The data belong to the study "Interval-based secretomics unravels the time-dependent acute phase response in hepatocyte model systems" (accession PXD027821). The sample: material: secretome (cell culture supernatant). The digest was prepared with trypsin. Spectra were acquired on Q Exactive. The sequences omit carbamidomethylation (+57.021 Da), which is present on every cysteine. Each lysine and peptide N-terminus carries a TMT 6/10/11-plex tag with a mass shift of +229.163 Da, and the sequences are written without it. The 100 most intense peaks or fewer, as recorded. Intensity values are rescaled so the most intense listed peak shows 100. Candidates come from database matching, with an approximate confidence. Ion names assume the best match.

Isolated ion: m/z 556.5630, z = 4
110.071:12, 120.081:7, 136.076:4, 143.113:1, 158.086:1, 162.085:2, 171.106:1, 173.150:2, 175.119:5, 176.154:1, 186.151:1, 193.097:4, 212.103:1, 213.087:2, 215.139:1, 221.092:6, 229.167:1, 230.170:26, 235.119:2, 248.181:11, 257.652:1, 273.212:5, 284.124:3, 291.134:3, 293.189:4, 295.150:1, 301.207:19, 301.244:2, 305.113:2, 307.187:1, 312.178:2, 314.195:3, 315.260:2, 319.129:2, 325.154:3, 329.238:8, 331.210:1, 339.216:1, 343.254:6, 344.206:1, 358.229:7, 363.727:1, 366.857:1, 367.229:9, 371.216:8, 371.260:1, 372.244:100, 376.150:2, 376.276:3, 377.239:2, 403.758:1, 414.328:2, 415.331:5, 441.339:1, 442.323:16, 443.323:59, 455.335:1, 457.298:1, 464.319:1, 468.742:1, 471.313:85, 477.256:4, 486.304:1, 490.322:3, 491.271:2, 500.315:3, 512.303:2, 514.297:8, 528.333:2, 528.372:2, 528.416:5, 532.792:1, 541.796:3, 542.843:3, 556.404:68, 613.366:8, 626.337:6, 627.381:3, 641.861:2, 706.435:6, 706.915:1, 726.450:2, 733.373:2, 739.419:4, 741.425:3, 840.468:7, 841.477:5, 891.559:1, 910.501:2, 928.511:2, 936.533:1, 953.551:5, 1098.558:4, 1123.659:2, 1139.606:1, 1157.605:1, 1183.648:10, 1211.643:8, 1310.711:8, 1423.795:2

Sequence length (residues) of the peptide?
18 residues.

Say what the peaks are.
175.119: y1 +R; 312.178: y2 +H; 626.337: y5 +SNL; 739.419: y6 +L; 840.468: y7 +T; 953.551: y8 +I; 1123.659: y10 +GI; 367.229: b1 +H; 514.297: b2 +F; 257.652: b2²⁺; 613.366: b3 +V; 307.187: b3²⁺; 726.450: b4 +I; 363.727: b4²⁺; 928.511: b6 +DS; 1157.605: b9 +ATG; 295.150: y2-NH3; 936.533: y8-NH3; 910.501: b6-H2O; 491.271: b7-H2O²⁺; 541.796: b8-H2O²⁺; 1139.606: b9-H2O; 486.304: a2; 110.071: H immonium; 120.081: F immonium; 230.170: tag ion; 841.477: y7 M+1

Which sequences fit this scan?
HFVIDSATGIITLSNLHR, good, 90%

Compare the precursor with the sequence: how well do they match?
Theoretical m/z = 556.5666, thus error = -6.5 ppm.

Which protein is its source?
Protocadherin Fat 1 (FAT1, Q14517), residues 2437 to 2454.

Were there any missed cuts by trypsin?
Count: 0.